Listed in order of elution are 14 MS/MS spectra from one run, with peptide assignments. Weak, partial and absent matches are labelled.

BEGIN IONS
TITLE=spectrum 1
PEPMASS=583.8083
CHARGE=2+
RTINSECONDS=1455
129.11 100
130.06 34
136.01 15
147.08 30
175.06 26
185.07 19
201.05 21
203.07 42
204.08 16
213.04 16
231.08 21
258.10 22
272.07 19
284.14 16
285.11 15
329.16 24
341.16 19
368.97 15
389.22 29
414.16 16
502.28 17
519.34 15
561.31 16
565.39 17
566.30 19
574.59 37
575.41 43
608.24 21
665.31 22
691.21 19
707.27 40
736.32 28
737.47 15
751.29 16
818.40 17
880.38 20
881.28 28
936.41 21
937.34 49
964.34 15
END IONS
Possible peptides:
  ETAEAYLGK[Carbamidomethyl]K - 70%
What each peak is:
- y1-18, 129.11
- Imm-Y, 136.01
- y1, 147.08
- a2, 203.07
- b2-18, 213.04
- b2, 231.08
- b3-18, 284.14
- y6(2+), 368.97
- y3, 389.22
- y4 or b5, 502.28
- y9(2+), 519.34
- p-18(2+), 574.59
- y5 or b6, 665.31
- y6, 736.32
- y6 M+1, 737.47
- y8, 936.41

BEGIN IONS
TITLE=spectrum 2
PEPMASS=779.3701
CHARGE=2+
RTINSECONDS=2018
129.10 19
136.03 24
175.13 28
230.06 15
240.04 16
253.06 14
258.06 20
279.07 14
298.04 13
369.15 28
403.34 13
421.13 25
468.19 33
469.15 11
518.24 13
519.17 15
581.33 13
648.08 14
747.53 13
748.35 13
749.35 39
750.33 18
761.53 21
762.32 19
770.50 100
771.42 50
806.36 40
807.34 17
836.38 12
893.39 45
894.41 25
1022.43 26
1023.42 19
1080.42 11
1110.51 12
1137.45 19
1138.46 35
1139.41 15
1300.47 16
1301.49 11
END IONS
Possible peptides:
  QEYDESGPAIVH[Carbamidomethyl]R - 90%
What each peak is:
- Imm-Y, 136.03
- y1, 175.13
- a2, 230.06
- b2-18, 240.04
- b2, 258.06
- y2, 369.15
- b3, 421.13
- y3, 468.19
- y3 M+1, 469.15
- b4-18, 518.24
- b4-17, 519.17
- y4, 581.33
- b5-17, 648.08
- y6, 749.35
- y6 M+1, 750.33
- p-18(2+), 770.50
- y7, 806.36
- y7 M+1, 807.34
- y8, 893.39
- y8 M+1, 894.41
- y9, 1022.43
- y9 M+1, 1023.42
- y10, 1137.45
- y11, 1300.47
- y11 M+1, 1301.49

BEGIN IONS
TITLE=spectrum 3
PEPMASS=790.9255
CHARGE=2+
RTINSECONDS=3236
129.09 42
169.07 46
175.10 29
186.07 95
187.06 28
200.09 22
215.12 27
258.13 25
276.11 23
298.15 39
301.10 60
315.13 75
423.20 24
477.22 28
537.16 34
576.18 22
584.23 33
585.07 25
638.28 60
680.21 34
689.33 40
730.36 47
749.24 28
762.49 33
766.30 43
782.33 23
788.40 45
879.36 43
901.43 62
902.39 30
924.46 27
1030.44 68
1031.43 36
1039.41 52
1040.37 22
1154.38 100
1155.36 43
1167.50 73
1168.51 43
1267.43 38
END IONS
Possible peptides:
  NE[Carbamidomethyl]IHEIVLVGGSTR - 40%
  [Carbamidomethyl]-NEIHEIVLVGGSTR - 30%
The peaks do not settle the modification site.
What each peak is for the first candidate:
- y1, 175.10
- y2-18, 258.13
- y2, 276.11
- b2, 301.10
- y5, 477.22
- y6, 576.18
- y11(2+), 584.23
- b5, 680.21
- y7, 689.33
- y8, 788.40
- y9, 901.43
- y9 M+1, 902.39
- y10, 1030.44
- y10 M+1, 1031.43
- y11, 1167.50
- y11 M+1, 1168.51

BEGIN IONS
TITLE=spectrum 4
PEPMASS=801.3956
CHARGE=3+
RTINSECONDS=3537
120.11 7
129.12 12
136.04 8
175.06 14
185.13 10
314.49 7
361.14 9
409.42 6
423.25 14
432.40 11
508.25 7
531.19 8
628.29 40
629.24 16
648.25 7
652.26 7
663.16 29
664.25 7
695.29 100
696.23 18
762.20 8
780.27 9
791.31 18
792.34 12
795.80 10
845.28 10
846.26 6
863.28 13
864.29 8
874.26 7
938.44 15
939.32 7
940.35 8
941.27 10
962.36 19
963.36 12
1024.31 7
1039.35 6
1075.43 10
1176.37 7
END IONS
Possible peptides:
  KD[Carbamidomethyl]LYANTVLSGGSTM[Oxidation]YPGIADR - 60%
  [Carbamidomethyl]-KDLYANTVLSGGSTM[Oxidation]YPGIADR - 10%
The peaks do not settle the modification site.
What each peak is for the first candidate:
- Imm-Y, 136.04
- y1, 175.06
- y6(2+), 314.49
- y3, 361.14
- b7-18(2+), 423.25
- b7(2+), 432.40
- y5, 531.19
- y6, 628.29
- y6 M+1, 629.24
- b5, 648.25
- b6, 762.20
- y7, 791.31
- b7-18, 845.28
- b7, 863.28
- b7 M+1, 864.29
- y8, 938.44
- y8 M+1, 939.32
- b8, 962.36
- b8 M+1, 963.36
- y9, 1039.35
- b9, 1075.43

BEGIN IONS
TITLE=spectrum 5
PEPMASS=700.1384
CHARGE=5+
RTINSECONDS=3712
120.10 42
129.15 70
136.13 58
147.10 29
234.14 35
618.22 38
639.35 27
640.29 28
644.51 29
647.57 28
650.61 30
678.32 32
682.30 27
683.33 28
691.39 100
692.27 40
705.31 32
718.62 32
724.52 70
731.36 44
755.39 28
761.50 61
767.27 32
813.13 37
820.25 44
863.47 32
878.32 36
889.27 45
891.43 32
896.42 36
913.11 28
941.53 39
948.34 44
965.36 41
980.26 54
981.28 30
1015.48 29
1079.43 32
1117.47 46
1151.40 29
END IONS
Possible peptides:
  KEAESC[Carbamidomethyl]DC[Carbamidomethyl]LQGFQLTH[Carbamidomethyl]SLGGGTGSGMGTLLISK - 30%
What each peak is:
- Imm-F, 120.10
- y1, 147.10
- y2, 234.14
- y21(3+), 691.39
- b6, 705.31
- y7, 731.36
- b7, 820.25
- b8, 980.26
- b8 M+1, 981.28

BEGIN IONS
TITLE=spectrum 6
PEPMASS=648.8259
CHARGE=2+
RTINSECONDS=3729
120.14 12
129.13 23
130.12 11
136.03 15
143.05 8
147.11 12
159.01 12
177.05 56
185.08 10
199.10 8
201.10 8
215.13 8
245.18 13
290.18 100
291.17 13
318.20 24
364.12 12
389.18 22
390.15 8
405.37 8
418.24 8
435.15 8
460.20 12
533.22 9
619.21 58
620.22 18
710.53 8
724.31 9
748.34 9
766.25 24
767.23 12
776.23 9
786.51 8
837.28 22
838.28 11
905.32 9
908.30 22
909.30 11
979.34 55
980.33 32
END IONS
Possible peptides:
  [Carbamidomethyl]-FIAAAFPSAC[Carbamidomethyl]GK - 65%
What each peak is:
- Imm-F, 120.14
- y1-18, 129.13
- y1, 147.11
- a1, 177.05
- a2, 290.18
- b2, 318.20
- y3, 364.12
- b3, 389.18
- b3 M+1, 390.15
- y4, 435.15
- b4, 460.20
- y6, 619.21
- y6 M+1, 620.22
- y7-18, 748.34
- y7, 766.25
- y7 M+1, 767.23
- y8, 837.28
- y8 M+1, 838.28
- y9, 908.30
- y9 M+1, 909.30
- y10, 979.34
- y10 M+1, 980.33

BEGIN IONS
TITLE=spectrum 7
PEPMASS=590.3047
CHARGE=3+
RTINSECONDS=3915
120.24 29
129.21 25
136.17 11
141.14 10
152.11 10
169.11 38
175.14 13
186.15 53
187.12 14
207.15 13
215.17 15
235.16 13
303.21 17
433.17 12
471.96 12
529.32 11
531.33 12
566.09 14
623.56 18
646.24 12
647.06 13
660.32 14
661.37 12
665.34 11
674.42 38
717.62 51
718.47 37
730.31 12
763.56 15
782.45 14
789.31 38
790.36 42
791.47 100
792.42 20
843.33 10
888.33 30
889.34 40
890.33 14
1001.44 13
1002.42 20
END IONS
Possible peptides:
  EISFAYDVLSNPEKR picked at isotope +1 - 99%
What each peak is:
- Imm-F, 120.24
- Imm-Y, 136.17
- y2(2+), 152.11
- y1, 175.14
- a2, 215.17
- y2, 303.21
- y8(2+), 471.96
- y4, 529.32
- y11(2+), 646.24
- y6, 730.31
- y13(2+), 763.56
- y7, 843.33

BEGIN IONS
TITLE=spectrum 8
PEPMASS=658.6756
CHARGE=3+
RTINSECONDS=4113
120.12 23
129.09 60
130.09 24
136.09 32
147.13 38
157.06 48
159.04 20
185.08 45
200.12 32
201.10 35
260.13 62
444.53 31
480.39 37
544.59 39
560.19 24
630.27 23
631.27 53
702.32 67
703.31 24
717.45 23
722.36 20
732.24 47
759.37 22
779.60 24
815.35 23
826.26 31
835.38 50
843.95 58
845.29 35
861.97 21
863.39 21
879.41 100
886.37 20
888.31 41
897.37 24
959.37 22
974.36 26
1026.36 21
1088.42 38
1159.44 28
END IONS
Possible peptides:
  [Carbamidomethyl]-M[Oxidation]RVAVEEAEALAASNLAR - 35%
  M[Oxidation]RVAVE[Carbamidomethyl]EAEALAASNLAR - 5%
The peaks do not settle the modification site.
What each peak is for the first candidate:
- y1-18, 157.06
- b7(2+), 444.53
- b8(2+), 480.39
- b9(2+), 544.59
- y5, 560.19
- b5, 630.27
- y6, 631.27
- y7, 702.32
- y7 M+1, 703.31
- y14(2+), 722.36
- b6, 759.37
- y8, 815.35
- y9, 886.37
- b7, 888.31
- b8, 959.37
- b9, 1088.42
- b10, 1159.44

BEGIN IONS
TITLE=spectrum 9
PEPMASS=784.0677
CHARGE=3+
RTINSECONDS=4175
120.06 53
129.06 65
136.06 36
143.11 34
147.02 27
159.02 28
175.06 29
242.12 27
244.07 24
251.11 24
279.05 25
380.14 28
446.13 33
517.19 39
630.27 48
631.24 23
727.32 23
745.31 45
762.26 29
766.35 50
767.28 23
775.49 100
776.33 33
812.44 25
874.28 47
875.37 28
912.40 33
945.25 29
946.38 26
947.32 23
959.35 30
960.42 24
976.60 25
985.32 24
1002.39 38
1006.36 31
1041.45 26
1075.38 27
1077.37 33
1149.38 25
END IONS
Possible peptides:
  LKQLEAEFLQM[Oxidation]QEDLAAAER picked at isotope +1 - 99%
What each peak is:
- Imm-F, 120.06
- y1, 175.06
- b2, 242.12
- y4, 446.13
- y5, 517.19
- y6, 630.27
- y6 M+1, 631.24
- y7-18, 727.32
- y7, 745.31
- b7, 812.44
- y8, 874.28
- y8 M+1, 875.37
- b8, 959.35
- y9-17, 985.32
- y9, 1002.39
- y10, 1149.38

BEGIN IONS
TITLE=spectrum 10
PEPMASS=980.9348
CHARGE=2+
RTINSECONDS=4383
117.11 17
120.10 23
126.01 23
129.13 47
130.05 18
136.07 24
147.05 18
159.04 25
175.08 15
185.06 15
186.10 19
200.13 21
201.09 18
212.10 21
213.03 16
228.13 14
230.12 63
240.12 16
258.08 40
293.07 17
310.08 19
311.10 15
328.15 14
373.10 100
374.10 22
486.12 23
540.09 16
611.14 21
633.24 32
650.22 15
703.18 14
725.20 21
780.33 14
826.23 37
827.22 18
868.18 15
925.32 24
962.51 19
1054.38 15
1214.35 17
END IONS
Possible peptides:
  [Carbamidomethyl]-SLDLFNC[Carbamidomethyl]EVTNADDYK - 65%
  SLD[Carbamidomethyl]LFNC[Carbamidomethyl]EVTNADDYK - 5%
The peaks do not settle the modification site.
What each peak is for the first candidate:
- a1, 117.11
- Imm-F, 120.10
- y1-18, 129.13
- Imm-Y, 136.07
- y1, 147.05
- a2, 230.12
- b2-18, 240.12
- b2, 258.08
- y2-17, 293.07
- y2, 310.08
- b3, 373.10
- b3 M+1, 374.10
- b4, 486.12
- y4, 540.09
- y5, 611.14
- b5, 633.24
- y6, 725.20
- y7, 826.23
- y7 M+1, 827.22
- y8, 925.32
- y9, 1054.38
- y10, 1214.35

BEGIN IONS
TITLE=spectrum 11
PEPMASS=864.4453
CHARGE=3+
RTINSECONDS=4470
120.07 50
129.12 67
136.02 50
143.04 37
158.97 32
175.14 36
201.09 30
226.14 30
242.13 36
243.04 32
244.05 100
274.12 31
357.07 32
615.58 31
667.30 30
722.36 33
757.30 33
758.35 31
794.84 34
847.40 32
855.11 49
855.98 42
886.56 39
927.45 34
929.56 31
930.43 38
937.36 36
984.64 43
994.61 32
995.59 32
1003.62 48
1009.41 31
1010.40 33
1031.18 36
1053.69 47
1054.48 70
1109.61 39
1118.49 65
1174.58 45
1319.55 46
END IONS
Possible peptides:
  DQLQTFSEEH[Carbamidomethyl]PVLLTEAPLNPR - 60%
What each peak is:
- Imm-F, 120.07
- y1, 175.14
- b2, 244.05
- b3, 357.07
- y6, 667.30
- y13(2+), 757.30
- y15(2+), 886.56
- y16(2+), 930.43
- y17(2+), 1003.62
- y9, 1010.40
- y18(2+), 1054.48
- y19(2+), 1118.49
- y20(2+), 1174.58
- y12, 1319.55

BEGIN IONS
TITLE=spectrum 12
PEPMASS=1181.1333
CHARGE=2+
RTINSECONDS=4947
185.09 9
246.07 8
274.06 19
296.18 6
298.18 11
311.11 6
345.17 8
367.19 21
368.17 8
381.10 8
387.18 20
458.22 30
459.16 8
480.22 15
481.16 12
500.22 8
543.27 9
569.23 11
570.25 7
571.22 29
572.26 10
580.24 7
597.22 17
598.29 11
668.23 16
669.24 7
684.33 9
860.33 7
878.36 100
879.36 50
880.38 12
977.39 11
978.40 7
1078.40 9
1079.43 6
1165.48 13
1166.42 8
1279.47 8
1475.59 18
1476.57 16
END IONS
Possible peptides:
  AIIC[Carbamidomethyl]IISNPVNSTVPIASEAYK picked at isotope +1 - 99%
What each peak is:
- b2, 185.09
- b3, 298.18
- y3, 381.10
- b4, 458.22
- b4 M+1, 459.16
- a5, 543.27
- b5, 571.22
- b5 M+1, 572.26
- y5-17, 580.24
- y5, 597.22
- y6, 668.23
- y6 M+1, 669.24
- b6, 684.33
- y8-18, 860.33
- y8, 878.36
- y8 M+1, 879.36
- y9, 977.39
- y9 M+1, 978.40
- y10, 1078.40
- y10 M+1, 1079.43
- y11, 1165.48
- y11 M+1, 1166.42
- y12, 1279.47
- y14, 1475.59
- y14 M+1, 1476.57

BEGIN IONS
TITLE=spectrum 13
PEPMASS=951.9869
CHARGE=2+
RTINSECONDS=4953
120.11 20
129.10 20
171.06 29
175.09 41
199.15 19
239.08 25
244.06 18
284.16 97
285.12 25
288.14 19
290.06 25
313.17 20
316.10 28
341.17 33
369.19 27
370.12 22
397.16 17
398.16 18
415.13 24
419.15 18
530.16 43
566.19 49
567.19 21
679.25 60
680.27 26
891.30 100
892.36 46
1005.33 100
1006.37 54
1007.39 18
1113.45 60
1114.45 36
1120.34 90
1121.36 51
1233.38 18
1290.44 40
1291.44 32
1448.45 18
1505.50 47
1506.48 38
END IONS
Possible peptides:
  IGIIGGTGIDNPDIFEDR picked at isotope +1 - 99%
What each peak is:
- Imm-F, 120.11
- b2, 171.06
- y1, 175.09
- b3, 284.16
- y2, 290.06
- a4, 369.19
- b4, 397.16
- y3, 419.15
- y4, 566.19
- y4 M+1, 567.19
- y5, 679.25
- y5 M+1, 680.27
- y7, 891.30
- y7 M+1, 892.36
- y8, 1005.33
- y8 M+1, 1006.37
- y9, 1120.34
- y9 M+1, 1121.36
- y10, 1233.38
- y11, 1290.44
- y11 M+1, 1291.44
- y13, 1448.45
- y14, 1505.50
- y14 M+1, 1506.48

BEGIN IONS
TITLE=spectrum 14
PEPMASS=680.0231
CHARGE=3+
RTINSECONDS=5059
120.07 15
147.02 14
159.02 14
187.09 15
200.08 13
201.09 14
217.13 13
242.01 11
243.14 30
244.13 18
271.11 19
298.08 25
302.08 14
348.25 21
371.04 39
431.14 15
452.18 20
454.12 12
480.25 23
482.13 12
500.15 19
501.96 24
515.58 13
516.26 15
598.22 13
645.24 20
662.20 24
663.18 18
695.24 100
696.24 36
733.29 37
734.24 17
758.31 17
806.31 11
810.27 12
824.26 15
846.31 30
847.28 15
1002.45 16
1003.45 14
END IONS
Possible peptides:
  [Carbamidomethyl]-NVFDEAILAALEPPEQPK - 60%
What each peak is:
- Imm-F, 120.07
- y1, 147.02
- a2, 243.14
- y2, 244.13
- b2, 271.11
- y6(2+), 348.25
- b9(2+), 515.58
- y5, 598.22
- b5, 662.20
- y6, 695.24
- y6 M+1, 696.24
- b6, 733.29
- b6 M+1, 734.24
- y7-18, 806.31
- y7, 824.26
- b7, 846.31
- b7 M+1, 847.28

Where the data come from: This one is from Exaiptasia diaphana. Experimental condition: material: host tissue fraction (symbionts removed). enzyme=trypsin. Fragmentation was carried out by HCD, with Orbitrap Fusion Lumos as the instrument. Expect fragment mass errors of up to 0.5 m/z.